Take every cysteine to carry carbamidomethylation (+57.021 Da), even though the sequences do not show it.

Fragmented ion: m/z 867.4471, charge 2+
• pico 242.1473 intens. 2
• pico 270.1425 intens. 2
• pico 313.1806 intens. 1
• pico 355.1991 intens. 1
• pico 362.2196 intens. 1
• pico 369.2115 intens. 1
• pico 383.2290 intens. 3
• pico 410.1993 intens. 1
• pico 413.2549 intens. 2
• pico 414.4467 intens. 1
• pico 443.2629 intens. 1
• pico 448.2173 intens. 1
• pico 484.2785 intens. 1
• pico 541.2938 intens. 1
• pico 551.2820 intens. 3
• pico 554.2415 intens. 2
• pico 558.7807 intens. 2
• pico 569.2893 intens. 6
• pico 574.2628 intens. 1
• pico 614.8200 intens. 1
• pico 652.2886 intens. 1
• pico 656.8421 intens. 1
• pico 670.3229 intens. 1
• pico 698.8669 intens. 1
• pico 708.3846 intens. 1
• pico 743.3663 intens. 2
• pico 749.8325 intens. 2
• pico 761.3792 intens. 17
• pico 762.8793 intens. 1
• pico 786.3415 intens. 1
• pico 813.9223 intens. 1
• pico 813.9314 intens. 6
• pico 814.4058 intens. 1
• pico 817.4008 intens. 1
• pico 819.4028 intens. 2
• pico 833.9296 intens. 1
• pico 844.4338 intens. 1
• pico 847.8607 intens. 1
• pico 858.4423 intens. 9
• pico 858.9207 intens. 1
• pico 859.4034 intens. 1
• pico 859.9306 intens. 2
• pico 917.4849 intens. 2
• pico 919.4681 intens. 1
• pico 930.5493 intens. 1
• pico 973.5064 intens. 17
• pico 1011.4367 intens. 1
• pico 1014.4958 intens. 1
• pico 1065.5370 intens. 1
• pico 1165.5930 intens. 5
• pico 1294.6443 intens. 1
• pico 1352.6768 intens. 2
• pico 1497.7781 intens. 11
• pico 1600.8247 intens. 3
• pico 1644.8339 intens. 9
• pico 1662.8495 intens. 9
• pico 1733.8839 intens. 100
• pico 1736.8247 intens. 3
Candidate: APTLGETFRPPTQTFA [99%]
Modified residues: none | Error: +0.7 ppm | Explained intensity: 80% | Cleavages seen: 10 of 15 | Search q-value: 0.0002 | Protein match: TonB-dependent outer membrane receptor ChvT (chvT, A0A0H3CCA6) | Location: 757-772 | Protein's organism: Caulobacter vibrioides | Cleavage: one end was not made by the enzyme | Order not fixed by the main ion series: P2-T3, T7-F8, P10-Q13
Assigned peaks: 242.1473 = a3+ | 270.1425 = b3+ | 369.2115 = PTLG internal | 383.2290 = b4+ | 448.2173 = y4-H2O+ | 541.2938 = a6+ | 551.2820 = b6-H2O+ | 569.2893 = b6+ | 698.8669 = b13++ | 743.3663 = y7-H2O+ | 761.3792 = y7+ | 813.9223 = b15-H2O++ | 814.4058 = b15-NH3++ | 817.4008 = b8+ | 858.4423 = precursor-H2O++ | 858.9207 = precursor-NH3++ | 917.4849 = y8+ | 973.5064 = b9+ | 1165.5930 = y10+ | 1294.6443 = y11+ | 1497.7781 = b14+ | 1644.8339 = b15+ | 1662.8495 = y15+ | 1733.8839 = precursor+

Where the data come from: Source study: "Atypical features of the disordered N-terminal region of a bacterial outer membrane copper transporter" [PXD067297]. The sample was obtained from Caulobacter vibrioides NA1000. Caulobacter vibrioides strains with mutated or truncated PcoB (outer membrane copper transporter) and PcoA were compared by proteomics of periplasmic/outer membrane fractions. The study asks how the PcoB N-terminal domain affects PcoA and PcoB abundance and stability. Sample conditions: strain: NA1000; medium: PYE. The sample was digested using trypsin. Data acquired on timsTOF Pro.